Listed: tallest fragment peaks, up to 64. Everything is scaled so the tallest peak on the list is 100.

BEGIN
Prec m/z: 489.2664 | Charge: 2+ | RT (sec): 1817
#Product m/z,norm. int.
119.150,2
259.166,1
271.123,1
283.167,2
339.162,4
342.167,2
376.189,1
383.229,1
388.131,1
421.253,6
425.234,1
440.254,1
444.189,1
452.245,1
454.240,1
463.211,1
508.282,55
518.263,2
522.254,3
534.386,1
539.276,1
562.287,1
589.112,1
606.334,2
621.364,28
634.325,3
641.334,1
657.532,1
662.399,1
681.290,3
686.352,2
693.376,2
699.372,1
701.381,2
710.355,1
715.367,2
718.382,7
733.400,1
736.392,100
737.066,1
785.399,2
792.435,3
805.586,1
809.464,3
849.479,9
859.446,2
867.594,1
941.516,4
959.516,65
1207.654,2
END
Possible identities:
* QIDLSFVR (near certain)
Modified residues: none
Chemical formula: C44H72N12O13
Calculated mass: 976.5342 Da
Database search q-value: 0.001
Cleavage: one end was not made by the enzyme
Annotated peaks: 339.162 is b3-H2O | 421.253 is y3 | 425.234 is y7^2+ | 452.245 is b4-H2O | 463.211 is DLSF internal | 508.282 is y4 | 539.276 is b5-H2O | 621.364 is y5 | 686.352 is b6-H2O | 718.382 is y6-H2O | 736.392 is y6 | 785.399 is b7-H2O | 849.479 is y7

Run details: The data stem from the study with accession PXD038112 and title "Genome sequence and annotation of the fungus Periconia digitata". Taxonomy: Periconia digitata. The sample: strain: Y3 (CNCM I-4278); material: mycelium. The peptides come from proteins digested with trypsin. The data come from timsTOF Pro.